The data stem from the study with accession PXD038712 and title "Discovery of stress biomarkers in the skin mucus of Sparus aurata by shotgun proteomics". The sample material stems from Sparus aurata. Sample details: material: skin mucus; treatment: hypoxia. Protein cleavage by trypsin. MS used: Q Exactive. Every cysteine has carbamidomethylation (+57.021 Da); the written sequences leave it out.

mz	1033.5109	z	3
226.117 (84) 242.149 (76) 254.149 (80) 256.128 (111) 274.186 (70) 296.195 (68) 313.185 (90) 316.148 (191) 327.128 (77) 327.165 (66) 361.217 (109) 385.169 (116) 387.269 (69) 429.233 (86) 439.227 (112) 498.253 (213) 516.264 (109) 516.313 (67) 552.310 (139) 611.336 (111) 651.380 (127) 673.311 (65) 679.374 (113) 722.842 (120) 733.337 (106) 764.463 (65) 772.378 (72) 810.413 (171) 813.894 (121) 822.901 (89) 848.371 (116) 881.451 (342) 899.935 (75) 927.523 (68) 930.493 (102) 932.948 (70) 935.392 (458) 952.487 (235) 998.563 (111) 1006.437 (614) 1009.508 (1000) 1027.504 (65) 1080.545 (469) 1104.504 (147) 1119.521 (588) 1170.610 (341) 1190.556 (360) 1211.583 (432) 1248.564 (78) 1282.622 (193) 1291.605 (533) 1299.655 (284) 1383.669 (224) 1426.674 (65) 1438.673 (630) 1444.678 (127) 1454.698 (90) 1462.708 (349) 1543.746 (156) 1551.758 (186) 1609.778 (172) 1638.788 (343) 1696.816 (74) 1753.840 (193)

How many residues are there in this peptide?
A total of 30 residues.

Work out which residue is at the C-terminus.
R = arginine.

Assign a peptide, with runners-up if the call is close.
ESQFGYVHGVSGPVVTATAMAGAAMYELVR
Match confidence: 99%

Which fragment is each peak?
274.19 y2, 387.27 y3, 516.31 y4, 679.37 y5, 810.41 y6, 881.45 y7, 952.49 y8, 1009.51 y9, 1080.55 y10, 1211.58 y11, 1282.62 y12, 1383.67 y13, 1454.70 y14, 1104.50 b10, 1248.56 b12, 673.31 b13^2, 1444.68 b14, 722.84 b14^2, 1543.75 b15, 772.38 b15^2, 822.90 b16^2, 327.13 b3-18, 1426.67 b14-18, 813.89 b16-18^2, 899.94 b18-18^2, 1027.50 prec-18^3, 254.15 int. GPV, 296.20 int. PVV

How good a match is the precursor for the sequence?
Calculated m/z: 1033.5073; error: +3.5 ppm.